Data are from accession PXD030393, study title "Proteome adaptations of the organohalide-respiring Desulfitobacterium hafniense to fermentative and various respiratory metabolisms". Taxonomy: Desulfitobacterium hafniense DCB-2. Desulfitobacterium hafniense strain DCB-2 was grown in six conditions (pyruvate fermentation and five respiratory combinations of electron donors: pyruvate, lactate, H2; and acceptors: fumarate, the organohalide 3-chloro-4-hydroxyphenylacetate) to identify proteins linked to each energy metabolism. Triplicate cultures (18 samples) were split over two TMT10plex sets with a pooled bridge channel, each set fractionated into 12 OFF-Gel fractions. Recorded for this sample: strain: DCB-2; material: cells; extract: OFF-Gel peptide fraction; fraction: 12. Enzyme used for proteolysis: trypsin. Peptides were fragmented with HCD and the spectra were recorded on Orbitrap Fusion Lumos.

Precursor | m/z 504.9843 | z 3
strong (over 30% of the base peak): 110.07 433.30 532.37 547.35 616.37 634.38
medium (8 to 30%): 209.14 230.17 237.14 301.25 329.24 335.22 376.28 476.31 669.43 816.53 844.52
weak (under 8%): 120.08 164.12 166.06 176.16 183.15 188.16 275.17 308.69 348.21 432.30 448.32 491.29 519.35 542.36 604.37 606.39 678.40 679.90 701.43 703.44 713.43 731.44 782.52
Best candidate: [TMT6plex]-VFASPIHVGK[TMT6plex]
ID confidence: high
PTMs: a TMT 6/10/11-plex tag on the N-terminus and a TMT 6/10/11-plex tag on K10
Molecular formula: C66[13C]8H119N15[15N]2O16
Theoretical neutral mass: 1511.9230 Da
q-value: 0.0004
Taxon: Desulfitobacterium hafniense
Fragment ions: y1 (376.28), y2 (433.30), y3 (532.37), y4 (669.43), y4^2 (335.22), y5 (782.52), b1 (329.24), b2 (476.31), b3 (547.35), b4 (634.38), b5 (731.44), b6 (844.52), b7^2 (491.29), b4-18 (616.37), b5-18 (713.43), a1 (301.25), a2 (448.32), a3 (519.35), a4 (606.39), a5 (703.44), a6 (816.53), int. HV-28 (209.14), int. HV (237.14), int. PIH (348.21), Imm-H (110.07), Imm-F (120.08), whole tag (230.17)